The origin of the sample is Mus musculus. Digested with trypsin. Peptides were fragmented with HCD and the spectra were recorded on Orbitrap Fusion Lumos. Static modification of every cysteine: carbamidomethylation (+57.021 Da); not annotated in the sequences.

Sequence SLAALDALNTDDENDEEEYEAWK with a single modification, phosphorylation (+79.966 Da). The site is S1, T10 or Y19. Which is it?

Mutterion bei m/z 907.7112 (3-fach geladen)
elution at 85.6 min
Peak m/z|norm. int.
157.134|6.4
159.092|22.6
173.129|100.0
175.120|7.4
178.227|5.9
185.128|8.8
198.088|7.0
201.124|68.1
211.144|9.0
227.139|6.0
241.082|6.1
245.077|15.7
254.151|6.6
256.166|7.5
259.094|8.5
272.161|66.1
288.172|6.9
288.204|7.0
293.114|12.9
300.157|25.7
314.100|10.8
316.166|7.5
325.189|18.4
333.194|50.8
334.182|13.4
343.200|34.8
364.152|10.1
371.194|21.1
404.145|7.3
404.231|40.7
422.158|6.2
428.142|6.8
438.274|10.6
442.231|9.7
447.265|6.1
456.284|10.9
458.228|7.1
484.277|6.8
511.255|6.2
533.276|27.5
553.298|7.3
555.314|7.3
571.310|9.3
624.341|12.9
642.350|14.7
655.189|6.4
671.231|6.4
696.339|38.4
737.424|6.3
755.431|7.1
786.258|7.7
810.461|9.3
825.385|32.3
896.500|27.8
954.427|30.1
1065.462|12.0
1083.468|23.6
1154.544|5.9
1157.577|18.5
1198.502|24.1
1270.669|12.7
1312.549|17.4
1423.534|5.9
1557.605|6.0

It sits on T10: SLAALDALNT[Phospho]DDENDEEEYEAWK. T10 fits b2 at 201.124, b3 at 272.161 and b4 at 343.200; the alternative, S1, fails to. A modification at T10 accounts for y5 at 696.339, y6 at 825.385 and y7 at 954.427, whereas one at Y19 does not.

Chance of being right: 99%
Labelled peaks: 157.134 -> int LA-CO, 159.092 -> imm. W, 173.129 -> a2, 185.128 -> int LA, 201.124 -> b2, 241.082 -> int EE-H2O, 245.077 -> int DE, 254.151 -> b3-H2O, 256.166 -> int LAA, 259.094 -> int EE, 272.161 -> b3, 293.114 -> int EY, 300.157 -> int ALD, 316.166 -> y2-NH3, 325.189 -> b4-H2O, 333.194 -> y2, 343.200 -> b4, 364.152 -> int YEA, 371.194 -> int AALD, 404.145 -> int EEY-H2O, 404.231 -> y3, 422.158 -> int EEY, 438.274 -> b5-H2O, 456.284 -> b5, 533.276 -> y4, 553.298 -> b6-H2O, 571.310 -> b6, 624.341 -> b7-H2O, 642.350 -> b7, 696.339 -> y5, 737.424 -> b8-H2O, 755.431 -> b8, 825.385 -> y6, 954.427 -> y7, 1065.462 -> y8-H2O, 1083.468 -> y8, 1198.502 -> y9, 1312.549 -> y10